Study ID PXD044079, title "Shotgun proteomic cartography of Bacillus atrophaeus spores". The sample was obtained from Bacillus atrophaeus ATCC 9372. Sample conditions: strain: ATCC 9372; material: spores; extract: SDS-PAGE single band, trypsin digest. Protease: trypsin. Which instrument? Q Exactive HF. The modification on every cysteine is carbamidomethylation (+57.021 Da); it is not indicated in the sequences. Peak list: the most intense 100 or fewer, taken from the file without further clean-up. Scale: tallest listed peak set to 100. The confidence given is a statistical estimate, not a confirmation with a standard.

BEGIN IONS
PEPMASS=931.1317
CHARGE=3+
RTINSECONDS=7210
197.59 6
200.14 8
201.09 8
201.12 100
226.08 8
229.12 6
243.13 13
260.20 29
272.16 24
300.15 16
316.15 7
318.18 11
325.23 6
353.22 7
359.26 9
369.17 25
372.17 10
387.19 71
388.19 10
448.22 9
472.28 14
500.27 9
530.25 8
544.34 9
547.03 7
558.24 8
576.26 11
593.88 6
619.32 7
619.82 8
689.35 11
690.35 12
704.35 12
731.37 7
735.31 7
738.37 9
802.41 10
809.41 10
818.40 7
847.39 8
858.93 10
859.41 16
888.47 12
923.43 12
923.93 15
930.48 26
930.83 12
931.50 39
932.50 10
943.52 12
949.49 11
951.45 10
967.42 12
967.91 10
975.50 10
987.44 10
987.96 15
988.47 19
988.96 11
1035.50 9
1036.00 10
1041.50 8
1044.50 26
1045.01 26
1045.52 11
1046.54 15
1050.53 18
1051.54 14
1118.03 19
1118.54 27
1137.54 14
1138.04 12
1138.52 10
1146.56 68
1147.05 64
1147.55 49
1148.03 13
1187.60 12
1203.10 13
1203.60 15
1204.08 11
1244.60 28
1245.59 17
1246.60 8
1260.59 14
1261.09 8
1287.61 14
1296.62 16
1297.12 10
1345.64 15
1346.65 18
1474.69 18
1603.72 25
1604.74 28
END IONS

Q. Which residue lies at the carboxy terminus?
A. Lysine, symbol K.

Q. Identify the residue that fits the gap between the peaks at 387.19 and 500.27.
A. A difference of 113.08 is observed; it matches leucine or isoleucine (L/I), residue mass 113.08.

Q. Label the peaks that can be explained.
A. 260.20 = y2 +LK, 359.26 = y3 +V, 544.34 = y5 +NA, 802.41 = y7 +EE, 949.49 = y8 +F, 1050.53 = y9 +T, 1187.60 = y10 +H, 1244.60 = y11 +G, 1474.69 = y13 +ET, 1603.72 = y14 +E, 858.93 = y15²⁺ +I, 923.43 = y16²⁺ +E, 987.96 = y17²⁺ +E, 1044.50 = y18²⁺ +L, 1118.03 = y19²⁺ +F, 1146.56 = y20²⁺ +G, 1203.10 = y21²⁺ +I, 1260.59 = y22²⁺ +D, 201.12 = b2 +SL, 272.16 = b3 +A, 387.19 = b4 +D, 500.27 = b5 +I, 704.35 = b7 +GF, 1604.74 = b15, 1035.50 = y18-H2O²⁺, 1137.54 = y20-H2O²⁺, 1287.61 = y23-NH3²⁺, 369.17 = b4-H2O, 472.28 = a5, 229.12 = internal-DI, 243.13 = internal-LE, 300.15 = internal-LAD, 318.18 = internal-IGF, 372.17 = internal-LEE, 388.19 = b4 iso1, 923.93 = y16²⁺ iso1, 988.47 = y17²⁺ iso1, 1036.00 = y18-H2O²⁺ iso1, 1045.01 = y18²⁺ iso1, 1051.54 = y9 iso1, 1118.54 = y19²⁺ iso1, 1138.04 = y20-H2O²⁺ iso1, 1147.05 = y20²⁺ iso1, 1147.55 = y20²⁺ iso2, 1203.60 = y21²⁺ iso1, 1245.59 = y11 iso1, 1246.60 = y11 iso2, 1261.09 = y22²⁺ iso1

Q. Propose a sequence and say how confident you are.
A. SLADIGFLEEIEETGHTFEENAVLK
Confidence in the match: 0.99

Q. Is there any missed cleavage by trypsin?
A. No.